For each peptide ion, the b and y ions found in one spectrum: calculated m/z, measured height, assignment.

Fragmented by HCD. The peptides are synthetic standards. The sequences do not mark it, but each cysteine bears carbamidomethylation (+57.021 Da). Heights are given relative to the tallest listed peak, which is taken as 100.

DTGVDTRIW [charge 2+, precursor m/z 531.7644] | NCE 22
205.097 15 y1
217.082 32 b2
274.103 16 b3
318.181 4 y2
345.682 1 y5++
373.172 23 b4
373.177 23 b7++
395.216 2 y6++
423.727 6 y7++
429.719 2 b8++
488.199 4 b5
575.330 18 y4
589.246 1 b6
690.357 100 y5
745.348 6 b7
789.425 14 y6
846.447 77 y7
858.432 20 b8

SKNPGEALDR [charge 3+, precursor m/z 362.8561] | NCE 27
175.119 48 y1
202.119 8 y3++
214.119 4 b4++
216.134 30 b2
237.637 6 y4++
242.629 10 b5++
290.146 53 y2
307.151 6 b6++
330.177 40 b3
379.196 9 y7++
403.230 66 y3
474.267 100 y4
484.251 17 b5
500.265 3 y9++
603.310 34 y5
613.294 13 b6
660.331 13 y6
684.331 6 b7
757.384 6 y7

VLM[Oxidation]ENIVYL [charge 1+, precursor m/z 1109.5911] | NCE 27
213.160 3 b2
360.195 17 b3
489.238 14 b4
603.281 68 b5
716.365 100 b6
815.433 41 b7
978.496 12 b8

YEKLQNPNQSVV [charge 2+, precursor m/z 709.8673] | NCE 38
118.086 20 y1
217.155 45 y2
293.113 86 b2
304.187 3 y3
388.701 11 b6++
421.208 35 b3
432.245 6 y4
494.248 13 b8++
534.292 93 b4
558.278 14 b9++
643.341 18 y6
662.351 69 b5
776.394 100 b6
873.446 9 b7
987.489 28 b8
1126.621 6 y10
1202.580 9 b10

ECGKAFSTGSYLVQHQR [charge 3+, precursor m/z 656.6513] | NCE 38
175.119 45 y1
220.622 7 y3++
290.081 12 b2
303.178 25 y2
334.185 6 y5++
390.727 6 y6++
440.236 49 y3
546.234 5 b5
568.295 81 y4
667.363 100 y5
693.302 6 b6
780.448 55 y6
943.511 24 y7
1025.436 6 b10
1030.543 13 y8
1087.564 21 y9
1188.612 6 y10
1275.644 14 y11
1422.712 3 y12

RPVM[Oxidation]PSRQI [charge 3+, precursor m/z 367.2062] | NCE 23
132.102 1 y1
177.118 1 b3++
250.636 16 b4++
254.161 12 b2
300.677 8 y5++
353.230 90 b3
374.195 1 y6++
416.262 3 y3
420.729 2 b7++
484.758 4 b8++
500.265 6 b4
503.294 4 y4
600.346 100 y5
747.382 1 y6

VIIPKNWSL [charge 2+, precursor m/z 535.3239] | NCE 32
132.102 7 y1
213.160 88 b2
219.134 6 y2
326.244 3 b3
372.706 13 y6++
405.213 1 y3
429.248 4 y7++
519.256 3 y4
647.351 9 y5
665.434 1 b6
744.404 100 y6
851.514 2 b7
857.488 34 y7
970.572 1 y8

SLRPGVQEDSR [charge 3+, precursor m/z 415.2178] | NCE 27
175.119 9 y1
179.116 1 b3++
189.093 1 y3++
201.123 9 b2
253.614 1 y4++
256.153 5 b5++
262.151 100 y2
305.687 13 b6++
317.643 5 y5++
357.224 26 b3
367.177 2 y6++
369.716 12 b7++
377.178 38 y3
434.238 3 b8++
444.215 8 y8++
454.277 1 b4
506.221 72 y4
511.299 94 b5
522.265 49 y9++
578.807 10 y10++
610.367 71 b6
634.279 40 y5
733.348 1 y6
738.426 8 b7
790.369 2 y7
887.422 1 y8